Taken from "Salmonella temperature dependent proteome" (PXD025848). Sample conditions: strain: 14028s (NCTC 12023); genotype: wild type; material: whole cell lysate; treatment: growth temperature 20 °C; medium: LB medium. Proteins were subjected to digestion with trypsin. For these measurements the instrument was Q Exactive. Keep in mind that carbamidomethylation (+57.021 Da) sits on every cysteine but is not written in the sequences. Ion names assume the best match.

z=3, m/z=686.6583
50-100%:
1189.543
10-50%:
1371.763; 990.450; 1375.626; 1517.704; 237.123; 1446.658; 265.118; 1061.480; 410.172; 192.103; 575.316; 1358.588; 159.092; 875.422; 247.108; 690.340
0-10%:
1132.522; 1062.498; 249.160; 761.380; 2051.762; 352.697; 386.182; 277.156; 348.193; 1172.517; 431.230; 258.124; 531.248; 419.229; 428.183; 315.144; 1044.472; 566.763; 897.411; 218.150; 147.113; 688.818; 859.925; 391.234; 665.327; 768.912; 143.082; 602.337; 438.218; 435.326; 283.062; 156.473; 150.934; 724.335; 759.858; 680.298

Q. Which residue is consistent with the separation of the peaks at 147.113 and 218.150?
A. Here the gap is 71.037, a match for alanine (A) with its residue mass of 71.037.

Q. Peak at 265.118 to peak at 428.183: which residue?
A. The residue mass of tyrosine (Y) is 163.063, which matches the gap of 163.065.

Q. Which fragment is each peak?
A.
147.11 y1 +K
218.15 y2 +A
575.32 y6
690.34 y7 +D
761.38 y8 +A
875.42 y9 +N
438.22 y9^2
990.45 y10 +D
1061.48 y11 +A
531.25 y11^2
1132.52 y12 +A
566.76 y12^2
1189.54 y13 +G
1375.63 y14 +W
1446.66 y15 +A
1517.70 y16 +A
265.12 b2 +YT
428.18 b3 +Y
1172.52 y13-17
1358.59 y14-17
247.11 b2-18
410.17 b3-18
665.33 b6-18
237.12 a2
143.08 internal AA
249.16 internal YL-28
258.12 internal AW
277.16 internal YL
315.14 internal AWG
348.19 internal YLA
386.18 internal AAWG
419.23 internal YLAA
159.09 immonium W

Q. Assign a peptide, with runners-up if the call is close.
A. YTYLAAWGAADNADGGDKAK (confidence 99%)

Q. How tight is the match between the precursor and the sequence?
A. The error is +2.0 ppm relative to the theoretical m/z of 686.6570.

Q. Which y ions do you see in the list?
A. y1, y2, y6, y7, y8, y9, y10, y11, y12, y13, y14, y15 and y16.